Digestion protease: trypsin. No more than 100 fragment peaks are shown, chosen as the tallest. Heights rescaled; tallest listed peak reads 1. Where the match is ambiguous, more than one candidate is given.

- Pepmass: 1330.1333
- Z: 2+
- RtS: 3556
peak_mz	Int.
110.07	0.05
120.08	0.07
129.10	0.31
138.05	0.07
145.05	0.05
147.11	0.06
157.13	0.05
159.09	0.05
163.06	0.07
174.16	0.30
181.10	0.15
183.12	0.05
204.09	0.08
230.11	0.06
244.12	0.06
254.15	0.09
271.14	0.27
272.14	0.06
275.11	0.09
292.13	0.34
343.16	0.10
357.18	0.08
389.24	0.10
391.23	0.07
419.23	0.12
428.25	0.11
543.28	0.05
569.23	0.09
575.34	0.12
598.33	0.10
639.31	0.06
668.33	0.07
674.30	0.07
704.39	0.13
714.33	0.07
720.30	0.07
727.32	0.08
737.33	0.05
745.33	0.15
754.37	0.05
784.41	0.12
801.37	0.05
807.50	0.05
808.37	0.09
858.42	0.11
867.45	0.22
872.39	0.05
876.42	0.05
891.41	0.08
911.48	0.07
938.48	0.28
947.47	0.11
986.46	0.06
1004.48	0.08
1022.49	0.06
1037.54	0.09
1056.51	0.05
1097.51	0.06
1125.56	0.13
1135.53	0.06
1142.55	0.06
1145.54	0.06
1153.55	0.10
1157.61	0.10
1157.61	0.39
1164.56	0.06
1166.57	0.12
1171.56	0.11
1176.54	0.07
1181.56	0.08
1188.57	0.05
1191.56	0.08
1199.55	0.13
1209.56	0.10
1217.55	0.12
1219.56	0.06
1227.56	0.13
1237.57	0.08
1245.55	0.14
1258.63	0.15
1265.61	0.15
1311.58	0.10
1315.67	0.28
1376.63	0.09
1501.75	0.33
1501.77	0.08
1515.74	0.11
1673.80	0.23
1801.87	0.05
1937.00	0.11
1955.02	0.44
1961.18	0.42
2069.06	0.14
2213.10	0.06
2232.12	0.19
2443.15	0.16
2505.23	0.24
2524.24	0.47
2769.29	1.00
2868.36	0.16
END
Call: ALN[Deamidated]GVSSDIQGTDFSEVAYESVLEK (prob. 90%)
Formula: C115H179N27O45
Calculated mass: 2658.2548 Da
Mass error: -1.0 ppm
Bonds covered: 14 of 24
Precursor neutral mass: 2658.252 Da
Order not shown by the fragments: A1-G4, V5-S6, S7-D8, G11-T12, D13-S15, S21-V22, L23-E24
Marked peaks: y1 = 147.11 | y3 = 389.24 | y5 = 575.34 | y6 = 704.39 | y7 = 867.45 | y8 = 938.48 | y9 = 1037.54 | y10 = 1166.57 | y13 = 1515.74 | y15 = 1673.80 | y16 = 1801.87 | b4 = 357.18 | b6 = 543.28 | b8 = 745.33 | b9 = 858.42 | b10 = 986.46 | y1-H2O = 129.10 | y22-H2O 2+ = 1171.56 | b8-H2O = 727.32 | a2 = 157.13 | imm(F) = 120.08